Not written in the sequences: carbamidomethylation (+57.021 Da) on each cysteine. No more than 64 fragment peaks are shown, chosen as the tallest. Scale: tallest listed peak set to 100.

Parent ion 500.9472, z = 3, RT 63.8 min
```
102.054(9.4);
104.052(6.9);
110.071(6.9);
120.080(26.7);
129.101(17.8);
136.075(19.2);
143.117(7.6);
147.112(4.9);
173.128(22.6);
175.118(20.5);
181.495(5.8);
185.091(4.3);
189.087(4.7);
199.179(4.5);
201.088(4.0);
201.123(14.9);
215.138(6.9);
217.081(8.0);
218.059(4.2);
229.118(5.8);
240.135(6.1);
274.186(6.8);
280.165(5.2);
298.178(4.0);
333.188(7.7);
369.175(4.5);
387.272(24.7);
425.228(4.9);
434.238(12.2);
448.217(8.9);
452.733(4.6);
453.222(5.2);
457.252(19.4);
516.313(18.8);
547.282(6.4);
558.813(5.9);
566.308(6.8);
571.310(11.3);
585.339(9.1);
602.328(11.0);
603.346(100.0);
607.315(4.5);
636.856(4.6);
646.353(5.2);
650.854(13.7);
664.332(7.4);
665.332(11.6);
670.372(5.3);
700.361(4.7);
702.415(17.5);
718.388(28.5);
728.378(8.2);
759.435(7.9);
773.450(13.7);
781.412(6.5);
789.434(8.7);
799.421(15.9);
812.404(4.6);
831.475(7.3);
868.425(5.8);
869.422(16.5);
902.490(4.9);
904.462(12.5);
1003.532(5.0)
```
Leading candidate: VEKELEAVSEIVR
Est. probability: 0.99
Next best: none in contention
Mods: none; Monoisotopic mass: 1499.8195 Da; Precursor error: +0.2 ppm; Share of listed intensity explained: 40%; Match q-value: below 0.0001; From protein: Synaptobrevin protein (TGME49_248100, S8G0D6); Species: Toxoplasma gondii; Measured neutral mass: 1499.820 Da
Labelled peaks:
102.054	immonium E
175.118	y_1+
201.123	a_2+
229.118	b_2+
274.186	y_2+
387.272	y_3+
516.313	y_4+
585.339	y_5-H2O+
603.346	y_5+
636.856	y_11++
702.415	y_6+
728.378	b_6+
773.450	y_7+
781.412	b_7-H2O+
799.421	b_7+
902.490	y_8+

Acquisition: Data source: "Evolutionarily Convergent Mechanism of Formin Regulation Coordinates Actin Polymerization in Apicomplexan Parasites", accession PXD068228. Sample species: Toxoplasma gondii ME49. Recorded for this sample: strain: ME49; extract: in-gel tryptic digest. Protease used: trypsin. Data acquired on Orbitrap Eclipse.